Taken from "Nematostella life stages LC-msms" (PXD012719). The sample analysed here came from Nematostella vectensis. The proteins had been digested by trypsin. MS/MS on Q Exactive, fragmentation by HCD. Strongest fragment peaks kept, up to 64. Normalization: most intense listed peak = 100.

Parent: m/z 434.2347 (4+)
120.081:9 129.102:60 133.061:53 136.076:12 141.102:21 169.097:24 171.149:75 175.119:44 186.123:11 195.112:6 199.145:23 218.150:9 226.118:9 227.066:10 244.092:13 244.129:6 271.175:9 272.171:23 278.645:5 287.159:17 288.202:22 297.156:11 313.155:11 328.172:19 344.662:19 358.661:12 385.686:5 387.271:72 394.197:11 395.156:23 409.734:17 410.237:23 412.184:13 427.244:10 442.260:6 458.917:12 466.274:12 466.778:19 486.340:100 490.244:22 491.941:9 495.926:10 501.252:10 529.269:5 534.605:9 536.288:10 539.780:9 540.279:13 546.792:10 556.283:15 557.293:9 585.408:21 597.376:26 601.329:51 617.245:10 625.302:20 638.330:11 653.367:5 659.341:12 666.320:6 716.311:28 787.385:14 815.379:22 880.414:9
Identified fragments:
133.061: y1
199.145: b2
442.260: b4
557.293: b5
490.244: b9^2
539.780: b10^2
653.367: b12^2
491.941: b14^3
244.092: y2-NH3
412.184: y4-NH3
171.149: a2
297.156: internal PAQ
540.279: b10^2+i
Best match: VVDKDGIHDVKVPAQN
Probability: 0.99
Modifications: none | Precursor mass error: -0.6 ppm | From protein: Proteasome subunit beta (NEMVEDRAFT_v1g193516, A7STW4) | Organism: Nematostella vectensis | Observed mass: 1732.910 Da